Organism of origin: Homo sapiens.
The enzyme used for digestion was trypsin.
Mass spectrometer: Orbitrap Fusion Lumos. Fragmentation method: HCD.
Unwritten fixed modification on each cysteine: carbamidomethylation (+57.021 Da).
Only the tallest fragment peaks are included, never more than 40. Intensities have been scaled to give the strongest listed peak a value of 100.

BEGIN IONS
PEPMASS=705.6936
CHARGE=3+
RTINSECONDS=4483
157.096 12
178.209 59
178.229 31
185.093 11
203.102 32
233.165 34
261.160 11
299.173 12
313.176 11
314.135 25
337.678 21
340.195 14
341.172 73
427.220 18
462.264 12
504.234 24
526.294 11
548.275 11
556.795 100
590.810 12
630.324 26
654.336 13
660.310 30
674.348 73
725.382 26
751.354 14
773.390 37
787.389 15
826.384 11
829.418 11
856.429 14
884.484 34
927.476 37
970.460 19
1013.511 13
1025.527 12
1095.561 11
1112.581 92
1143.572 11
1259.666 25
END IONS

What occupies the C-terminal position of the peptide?
Arginine (R).

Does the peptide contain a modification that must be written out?
Yes. Modification list: a diglycine remnant of ubiquitin on K11.

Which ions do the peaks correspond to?
y5 = 660.310 | y6 = 773.390 | y8 = 1112.581 | y8++ = 556.795 | y9 = 1259.666 | y9++ = 630.324 | b2 = 185.093 | b3 = 314.135 | b4 = 427.220 | b5 = 526.294 | b6 = 654.336 | b7 = 725.382 | b8 = 856.429 | y8-NH3 = 1095.561 | y8-NH3++ = 548.275 | a2 = 157.096 | int VQA = 299.173

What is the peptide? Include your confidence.
1. SPELVQAMFPK[+114.0429]LNNQER (prob. 99%)